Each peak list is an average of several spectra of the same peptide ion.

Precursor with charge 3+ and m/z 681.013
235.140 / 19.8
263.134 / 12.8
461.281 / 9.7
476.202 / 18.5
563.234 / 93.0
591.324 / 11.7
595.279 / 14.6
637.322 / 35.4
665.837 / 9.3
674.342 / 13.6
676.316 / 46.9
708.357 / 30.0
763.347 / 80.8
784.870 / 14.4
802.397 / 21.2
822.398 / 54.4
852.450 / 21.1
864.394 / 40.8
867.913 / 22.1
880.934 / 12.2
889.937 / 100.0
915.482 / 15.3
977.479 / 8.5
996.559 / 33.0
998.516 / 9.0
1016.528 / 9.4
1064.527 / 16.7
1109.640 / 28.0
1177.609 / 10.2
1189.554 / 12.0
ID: YVPIHLEPDLTSLSEGDR
Confidence: 0.99
Next best: none
PTMs: none | Chemical formula: C90H141N23O31 | Calculated mass: 2040.0164 Da | Intensity explained: 66%
Fragment matches:
235.140 / 19.8 <a2>
263.134 / 12.8 <b2>
461.281 / 9.7 <PIHL internal>
476.202 / 18.5 <y4>
563.234 / 93.0 <y5>
591.324 / 11.7 <?>
595.279 / 14.6 <y11 2+>
637.322 / 35.4 <?>
665.837 / 9.3 <?>
674.342 / 13.6 <b12-H2O 2+>
676.316 / 46.9 <y6>
708.357 / 30.0 <?>
763.347 / 80.8 <y7>
784.870 / 14.4 <y14 2+>
802.397 / 21.2 <?>
822.398 / 54.4 <?>
852.450 / 21.1 <b7>
864.394 / 40.8 <y8>
867.913 / 22.1 <?>
880.934 / 12.2 <y16-H2O 2+>
889.937 / 100.0 <y16 2+>
915.482 / 15.3 <?>
977.479 / 8.5 <y9>
996.559 / 33.0 <?>
998.516 / 9.0 <?>
1016.528 / 9.4 <?>
1064.527 / 16.7 <b9>
1109.640 / 28.0 <?>
1177.609 / 10.2 <b10>
1189.554 / 12.0 <y11>

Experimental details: Species: Zea mays. Method used for fragmentation: CID.